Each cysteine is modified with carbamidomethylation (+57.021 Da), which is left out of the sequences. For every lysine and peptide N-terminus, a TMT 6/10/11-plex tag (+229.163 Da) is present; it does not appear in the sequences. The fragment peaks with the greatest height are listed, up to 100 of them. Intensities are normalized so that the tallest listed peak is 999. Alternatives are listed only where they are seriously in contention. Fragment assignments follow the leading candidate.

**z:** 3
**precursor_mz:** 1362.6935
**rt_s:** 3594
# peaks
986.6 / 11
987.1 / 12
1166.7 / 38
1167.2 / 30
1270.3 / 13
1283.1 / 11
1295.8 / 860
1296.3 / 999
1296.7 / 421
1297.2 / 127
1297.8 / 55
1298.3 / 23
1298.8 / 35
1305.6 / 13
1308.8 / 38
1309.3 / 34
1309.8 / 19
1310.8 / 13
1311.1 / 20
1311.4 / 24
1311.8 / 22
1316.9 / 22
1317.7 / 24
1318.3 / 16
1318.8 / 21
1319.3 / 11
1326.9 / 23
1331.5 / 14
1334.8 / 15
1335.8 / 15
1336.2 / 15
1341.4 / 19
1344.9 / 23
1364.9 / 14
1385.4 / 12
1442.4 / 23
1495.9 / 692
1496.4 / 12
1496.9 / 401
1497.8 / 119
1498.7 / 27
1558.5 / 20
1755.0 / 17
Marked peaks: no assignments
Candidates, best first: unidentified
Measured neutral mass: 4085.059 Da

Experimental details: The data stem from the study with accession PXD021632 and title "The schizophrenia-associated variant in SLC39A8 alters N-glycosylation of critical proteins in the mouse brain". Conditions of this sample: organism: Mus musculus; material: cerebral cortex; time: adult; extract: N-glycopeptides (HILIC and multi-lectin enrichment, PNGase F deglycosylated); fraction: 12. The digestion used trypsin. Instrument: Orbitrap Fusion Lumos (fragmentation by CID). Fragment m/z values are accurate only to about 0.5.